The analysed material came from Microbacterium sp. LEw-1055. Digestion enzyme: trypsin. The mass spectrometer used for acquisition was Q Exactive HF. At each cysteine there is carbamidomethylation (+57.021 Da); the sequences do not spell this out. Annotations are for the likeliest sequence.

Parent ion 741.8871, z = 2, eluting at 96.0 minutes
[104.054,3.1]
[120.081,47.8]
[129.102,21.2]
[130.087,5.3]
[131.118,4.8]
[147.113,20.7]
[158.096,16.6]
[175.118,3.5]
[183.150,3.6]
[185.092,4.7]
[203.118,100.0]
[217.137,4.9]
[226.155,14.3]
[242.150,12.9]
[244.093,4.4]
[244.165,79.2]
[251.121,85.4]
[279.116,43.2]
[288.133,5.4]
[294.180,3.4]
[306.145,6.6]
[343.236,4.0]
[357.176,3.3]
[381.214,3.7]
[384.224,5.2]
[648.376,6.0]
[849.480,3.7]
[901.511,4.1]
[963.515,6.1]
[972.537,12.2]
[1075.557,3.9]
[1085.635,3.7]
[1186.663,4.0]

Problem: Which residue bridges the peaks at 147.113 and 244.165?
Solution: Peak-to-peak difference 97.052; matches proline (P), residue mass 97.053.

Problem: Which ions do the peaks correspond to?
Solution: 147.113 y1, 244.165 y2, 343.236 y3, 648.376 y6, 963.515 y9, 279.116 b2, 129.102 y1-H2O, 130.087 y1-NH3, 226.155 y2-H2O, 251.121 a2, 242.150 int(LQ), 244.093 int(QD), 288.133 int(GTF-H2O), 306.145 int(GTF), 357.176 int(LQD), 104.054 imm(M), 120.081 imm(F)

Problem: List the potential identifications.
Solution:
#1 FMLQDSIGTFVPK (99%)